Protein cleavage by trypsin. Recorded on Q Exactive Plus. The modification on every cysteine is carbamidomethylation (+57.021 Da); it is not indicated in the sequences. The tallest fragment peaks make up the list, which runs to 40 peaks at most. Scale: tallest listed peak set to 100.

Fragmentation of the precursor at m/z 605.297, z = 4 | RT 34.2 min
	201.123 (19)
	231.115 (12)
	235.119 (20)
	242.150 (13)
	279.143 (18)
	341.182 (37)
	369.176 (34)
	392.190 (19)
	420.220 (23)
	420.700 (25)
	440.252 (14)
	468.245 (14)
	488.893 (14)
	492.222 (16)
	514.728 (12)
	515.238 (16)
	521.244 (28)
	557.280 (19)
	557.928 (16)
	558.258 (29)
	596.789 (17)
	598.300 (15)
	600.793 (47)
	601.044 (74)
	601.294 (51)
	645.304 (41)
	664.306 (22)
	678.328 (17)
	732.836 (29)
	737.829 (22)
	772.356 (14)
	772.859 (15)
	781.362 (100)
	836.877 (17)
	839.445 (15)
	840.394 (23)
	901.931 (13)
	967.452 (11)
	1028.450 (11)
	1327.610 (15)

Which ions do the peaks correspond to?
231.115 is internal VM, 235.119 is internal PH, 242.150 is internal LQ, 279.143 is y5 2+, 369.176 is b4-NH3, 392.190 is y7 2+, 420.220 is y4, 420.700 is y8 2+, 468.245 is b5-NH3, 488.893 is y14 3+, 514.728 is y10 2+, 521.244 is y15 3+, 557.280 is y5, 598.300 is b6-H2O, 600.793 is parent-H2O 4+, 601.044 is parent-NH3 4+, 601.294 is parent-NH3 4+ isotope, 645.304 is y18 3+, 664.306 is y13 2+, 678.328 is y19 3+, 732.836 is y14 2+, 772.356 is y15-H2O 2+, 772.859 is y15-H2O 2+ isotope, 781.362 is y15 2+, 836.877 is y16-NH3 2+, 839.445 is b8-H2O, 840.394 is y8, 901.931 is y17 2+, 967.452 is y18 2+, 1028.450 is y10, 1327.610 is y13

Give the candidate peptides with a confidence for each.
QSGLVMLQPHGLEGMGPEHSSAR
Posterior probability: 0.99

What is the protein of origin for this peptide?
2-oxoglutarate dehydrogenase complex component E1 (NEZAVI_LOCUS188, A0A9P0DYT7), residues 788 to 810.

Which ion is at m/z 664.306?
What appears at m/z 664.306 is y13 2+, namely the last 13 residues (GLEGMGPEHSSAR), charge 2+.

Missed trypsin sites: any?
It has none.

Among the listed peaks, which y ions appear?
y4, y5, y7, y8, y10, y13, y14, y15, y17, y18 and y19.